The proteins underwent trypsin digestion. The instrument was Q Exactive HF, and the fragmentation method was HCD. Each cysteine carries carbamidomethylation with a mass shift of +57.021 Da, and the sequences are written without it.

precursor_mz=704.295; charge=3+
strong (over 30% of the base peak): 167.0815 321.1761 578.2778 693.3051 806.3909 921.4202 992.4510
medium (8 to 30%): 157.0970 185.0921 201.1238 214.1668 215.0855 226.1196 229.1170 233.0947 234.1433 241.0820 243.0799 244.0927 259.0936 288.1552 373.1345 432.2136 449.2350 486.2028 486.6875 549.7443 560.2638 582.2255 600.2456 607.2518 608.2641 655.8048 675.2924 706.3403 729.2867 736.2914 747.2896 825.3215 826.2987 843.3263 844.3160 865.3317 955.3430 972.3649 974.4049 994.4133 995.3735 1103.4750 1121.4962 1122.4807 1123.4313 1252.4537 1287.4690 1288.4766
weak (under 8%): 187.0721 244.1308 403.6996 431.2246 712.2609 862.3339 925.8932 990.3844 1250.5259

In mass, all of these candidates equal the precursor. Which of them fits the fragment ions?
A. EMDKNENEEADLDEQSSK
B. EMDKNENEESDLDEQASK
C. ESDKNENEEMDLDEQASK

Which one? A, EMDKNENEEADLDEQSSK.

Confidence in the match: firm, 99%
Peak assignments:
187.0721 → internal AD
201.1238 → internal DL-CO
229.1170 → internal DL
233.0947 → a2
234.1433 → y2
241.0820 → internal EE-H2O
243.0799 → b2-H2O
244.0927 → b4-NH3 2+
244.1308 → internal DK
259.0936 → internal EE
321.1761 → y3
373.1345 → internal ENE
403.6996 → y7 2+
431.2246 → y4-H2O
432.2136 → y4-NH3
449.2350 → y4
486.2028 → b4-H2O
486.6875 → b8-H2O 2+
560.2638 → y5-H2O
578.2778 → y5
600.2456 → b5-H2O
675.2924 → y6-H2O
693.3051 → y6
729.2867 → b6-H2O
747.2896 → b6
806.3909 → y7
843.3263 → b7-H2O
844.3160 → b7-NH3
921.4202 → y8
925.8932 → y16 2+
972.3649 → b8-H2O
990.3844 → b8
992.4510 → y9
1103.4750 → y10-H2O
1121.4962 → y10
1250.5259 → y11
1287.4690 → b11-H2O
1288.4766 → b11-NH3